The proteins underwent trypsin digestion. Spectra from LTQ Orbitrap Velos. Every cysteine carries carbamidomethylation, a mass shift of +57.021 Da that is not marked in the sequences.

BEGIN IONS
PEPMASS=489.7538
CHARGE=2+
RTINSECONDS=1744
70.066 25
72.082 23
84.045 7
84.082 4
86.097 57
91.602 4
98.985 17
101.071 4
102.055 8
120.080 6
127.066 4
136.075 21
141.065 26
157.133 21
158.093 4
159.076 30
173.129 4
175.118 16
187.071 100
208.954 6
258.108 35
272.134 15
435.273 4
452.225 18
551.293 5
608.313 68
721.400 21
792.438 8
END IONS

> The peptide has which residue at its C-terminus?
R (arginine).

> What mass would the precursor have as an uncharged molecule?
It comes to 977.493 Da, via (m/z − 1.00728) × 2.

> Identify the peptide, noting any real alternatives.
GEALGVYNR (confidence 99%)

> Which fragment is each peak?
b2 (187.071); y5 (608.313); immonium L/I (86.097); b3 (258.108); a2 (159.076); immonium V (72.082); immonium Y (136.075); y6 (721.400); y3 (452.225); y1 (175.118); y2-NH3 (272.134); y7 (792.438); immonium E (102.055); immonium E-H2O (84.045); y4 (551.293); y1-NH3 (158.093)

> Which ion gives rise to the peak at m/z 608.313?
m/z 608.313, ion y5, the last 5 residues (GVYNR), charge 1+.

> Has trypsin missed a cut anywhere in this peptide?
No site was missed.